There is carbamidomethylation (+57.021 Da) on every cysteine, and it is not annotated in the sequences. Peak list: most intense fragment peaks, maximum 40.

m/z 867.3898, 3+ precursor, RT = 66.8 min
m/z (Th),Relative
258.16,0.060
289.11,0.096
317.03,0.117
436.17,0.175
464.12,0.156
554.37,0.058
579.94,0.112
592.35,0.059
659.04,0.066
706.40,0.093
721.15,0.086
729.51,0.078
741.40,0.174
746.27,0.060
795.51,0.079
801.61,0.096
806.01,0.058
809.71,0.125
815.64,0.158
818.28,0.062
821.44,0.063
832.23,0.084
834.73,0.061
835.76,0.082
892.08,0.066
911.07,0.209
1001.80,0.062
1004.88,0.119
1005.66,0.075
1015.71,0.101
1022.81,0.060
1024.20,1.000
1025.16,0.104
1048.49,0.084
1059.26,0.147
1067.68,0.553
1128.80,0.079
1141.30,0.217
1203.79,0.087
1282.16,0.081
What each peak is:
741.40: y7
911.07: y17^2
1024.20: y19^2
1067.68: y20^2
1141.30: y21^2
554.37: b5
579.94: b10^2
729.51: b13^2
1128.80: b21^2
Ranked matches:
- GVYFSPEPQDQGNSSNNPSVITPK and a calcium ion in place of two protons (+37.947 Da), position not fixed by the fragments (confidence 0.40)
- anything else (confidence 0.60)
Neutral mass: 2599.148 Da

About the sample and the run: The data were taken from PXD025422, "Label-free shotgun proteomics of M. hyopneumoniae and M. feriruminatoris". The study covers Mesomycoplasma hyopneumoniae 232 and Mycoplasma feriruminatoris. Digested with trypsin. Which instrument and fragmentation? LTQ Orbitrap Velos and CID. Fragment m/z values are accurate only to about 0.5.